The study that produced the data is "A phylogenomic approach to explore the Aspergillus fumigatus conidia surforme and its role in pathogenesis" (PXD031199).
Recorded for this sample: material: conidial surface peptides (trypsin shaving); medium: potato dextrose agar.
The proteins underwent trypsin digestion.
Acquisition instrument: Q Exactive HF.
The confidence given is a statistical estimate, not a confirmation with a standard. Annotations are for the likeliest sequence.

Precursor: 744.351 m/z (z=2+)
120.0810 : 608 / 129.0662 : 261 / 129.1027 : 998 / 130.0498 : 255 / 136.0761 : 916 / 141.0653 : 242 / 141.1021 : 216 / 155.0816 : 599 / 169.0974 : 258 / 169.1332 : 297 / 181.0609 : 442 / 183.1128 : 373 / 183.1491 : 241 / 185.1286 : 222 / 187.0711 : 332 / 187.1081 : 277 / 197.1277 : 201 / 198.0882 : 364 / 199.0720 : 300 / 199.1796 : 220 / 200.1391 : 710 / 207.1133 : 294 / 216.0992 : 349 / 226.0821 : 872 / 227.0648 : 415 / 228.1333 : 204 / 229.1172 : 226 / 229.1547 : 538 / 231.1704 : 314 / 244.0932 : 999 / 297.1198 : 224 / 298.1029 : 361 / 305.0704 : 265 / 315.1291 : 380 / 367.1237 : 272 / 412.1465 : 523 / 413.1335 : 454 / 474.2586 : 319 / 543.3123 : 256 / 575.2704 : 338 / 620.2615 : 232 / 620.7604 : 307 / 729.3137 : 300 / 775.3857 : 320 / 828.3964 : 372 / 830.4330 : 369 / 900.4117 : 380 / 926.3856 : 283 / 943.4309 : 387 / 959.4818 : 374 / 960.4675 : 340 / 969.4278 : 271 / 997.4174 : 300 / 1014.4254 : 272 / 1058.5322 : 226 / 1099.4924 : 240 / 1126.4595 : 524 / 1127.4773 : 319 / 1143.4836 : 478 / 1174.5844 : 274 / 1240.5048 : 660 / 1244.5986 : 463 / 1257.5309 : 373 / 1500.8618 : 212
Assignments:
y2+ +LV 231.1704
y4+ +EN 474.2586
y7+ +REA 830.4330
y8+ +E 959.4818
y9+ +V 1058.5322
y11+ +AD 1244.5986
b2+ +QD 244.0932
b3+ +A 315.1291
b10+ 1143.4836
b11+ +N 1257.5309
b2-H2O+ 226.0821
b2-NH3+ 227.0648
b3-H2O+ 297.1198
b3-NH3+ 298.1029
b4-H2O+ 412.1465
b4-NH3+ 413.1335
b8-NH3+ 926.3856
b9-NH3+ 997.4174
b10-NH3+ 1126.4595
b11-NH3+ 1240.5048
b11-H2O++ 620.2615
b11-NH3++ 620.7604
a2+ 216.0992
internal DA 187.0711
internal NL-CO 200.1391
internal NL 228.1333
internal VE 229.1172
Proposed peptides:
- QDADVEREAENLV 0.99
Modified residues: none
Calculated monoisotopic mass: 1486.6900 Da
Matched intensity: 47%
Backbone bonds with an ion: 8 of 12
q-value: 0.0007